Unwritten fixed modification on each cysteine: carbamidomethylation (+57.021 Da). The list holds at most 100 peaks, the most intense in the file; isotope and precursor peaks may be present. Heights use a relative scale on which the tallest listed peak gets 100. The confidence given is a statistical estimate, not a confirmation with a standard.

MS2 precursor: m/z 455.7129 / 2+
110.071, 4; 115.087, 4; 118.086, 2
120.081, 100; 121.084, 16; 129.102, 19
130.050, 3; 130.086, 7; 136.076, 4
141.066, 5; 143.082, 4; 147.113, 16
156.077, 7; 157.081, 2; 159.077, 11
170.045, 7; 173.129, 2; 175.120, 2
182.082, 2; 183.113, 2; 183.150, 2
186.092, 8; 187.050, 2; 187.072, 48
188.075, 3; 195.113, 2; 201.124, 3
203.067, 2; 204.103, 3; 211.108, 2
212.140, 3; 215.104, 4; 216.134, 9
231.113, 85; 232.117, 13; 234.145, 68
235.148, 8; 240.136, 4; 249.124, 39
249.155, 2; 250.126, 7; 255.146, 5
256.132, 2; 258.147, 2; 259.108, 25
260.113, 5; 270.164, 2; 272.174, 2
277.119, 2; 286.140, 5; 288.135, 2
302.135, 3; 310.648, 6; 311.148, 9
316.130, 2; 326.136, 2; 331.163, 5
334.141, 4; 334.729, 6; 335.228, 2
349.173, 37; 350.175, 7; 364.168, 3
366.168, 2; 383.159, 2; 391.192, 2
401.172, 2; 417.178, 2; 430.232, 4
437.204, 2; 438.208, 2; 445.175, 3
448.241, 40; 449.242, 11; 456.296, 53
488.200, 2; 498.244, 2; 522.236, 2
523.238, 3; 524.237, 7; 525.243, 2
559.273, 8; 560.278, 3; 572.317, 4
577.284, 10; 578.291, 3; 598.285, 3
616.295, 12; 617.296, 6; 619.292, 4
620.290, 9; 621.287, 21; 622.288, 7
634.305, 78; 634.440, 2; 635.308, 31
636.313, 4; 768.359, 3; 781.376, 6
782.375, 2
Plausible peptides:
* EFGEVDSK (0.99)
PTMs: none | Error: +3.6 ppm | Backbone bonds with an ion: 7 of 7 | Organism: Danio rerio | Precursor neutral mass: 909.411 Da | Cleavage: one end was not made by the enzyme | Residues the ladder does not order: none
Peak annotations: immonium F = 120.081; immonium F M+1 = 121.084; y1-18 = 129.102; y1-17 = 130.086; y1 = 147.113; internal GE-28 = 159.077; internal GE = 187.072; internal GE M+1 = 188.075; internal DS = 203.067; internal VD = 215.104; y2-18 = 216.134; y2 = 234.145; y2 M+1 = 235.148; a2 = 249.124; a2 M+1 = 250.126; b2-18 = 259.108; b2-18 M+1 = 260.113; b2 = 277.119; internal GEV = 286.140; internal VDS = 302.135; b3-18 = 316.130; y3-18 = 331.163; b3 = 334.141; y3 = 349.173; y3 M+1 = 350.175; y7^2 = 391.192; y4-18 = 430.232; b4-18 = 445.175; y4 = 448.241; y4 M+1 = 449.242; y5-18 = 559.273; y5-18 M+1 = 560.278; y5 = 577.284; y5 M+1 = 578.291; y6-18 = 616.295; y6-18 M+1 = 617.296; y6 = 634.305; y6 M+1 = 635.308; y6 M+2 = 636.313; y7 = 781.376; y7 M+1 = 782.375

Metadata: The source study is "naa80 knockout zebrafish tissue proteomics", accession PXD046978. The sample analysed here came from Danio rerio. Zebrafish carrying CRISPR knockout alleles of naa80, the actin N-terminal acetyltransferase, were used to test whether Naa80 acetylates actins in vivo. Skeletal muscle, heart and gut from wild-type, heterozygous and homozygous (two allele) adult fish were analysed by shotgun proteomics to read actin N-terminal acetylation status. Sample conditions: material: gut; genotype: wild type. The proteins underwent trypsin digestion. Instrument: Orbitrap Exploris 480 (fragmentation by HCD).